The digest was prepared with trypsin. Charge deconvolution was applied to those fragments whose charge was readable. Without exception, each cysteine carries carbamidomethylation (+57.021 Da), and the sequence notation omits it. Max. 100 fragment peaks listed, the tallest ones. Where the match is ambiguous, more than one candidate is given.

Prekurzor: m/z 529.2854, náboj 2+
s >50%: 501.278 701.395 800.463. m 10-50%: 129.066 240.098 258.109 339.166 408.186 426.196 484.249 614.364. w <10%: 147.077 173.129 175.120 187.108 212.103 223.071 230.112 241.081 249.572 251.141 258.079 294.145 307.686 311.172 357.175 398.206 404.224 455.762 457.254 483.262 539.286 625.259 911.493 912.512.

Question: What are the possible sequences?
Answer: EQVSLPTQR
Assignment confidence: 0.99

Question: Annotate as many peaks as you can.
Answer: y1 = 175.12, y3 = 404.22, y4 = 501.28, y4^2 = 251.14, y5 = 614.36, y5^2 = 307.69, y6 = 701.40, y7 = 800.46, b2 = 258.11, b3 = 357.18, y4-H2O = 483.26, y4-NH3 = 484.25, y8-NH3 = 911.49, y8-H2O^2 = 455.76, b2-H2O = 240.10, b2-NH3 = 241.08, b3-H2O = 339.17, b4-H2O = 426.20, b5-H2O = 539.29, a2 = 230.11, VS internal = 187.11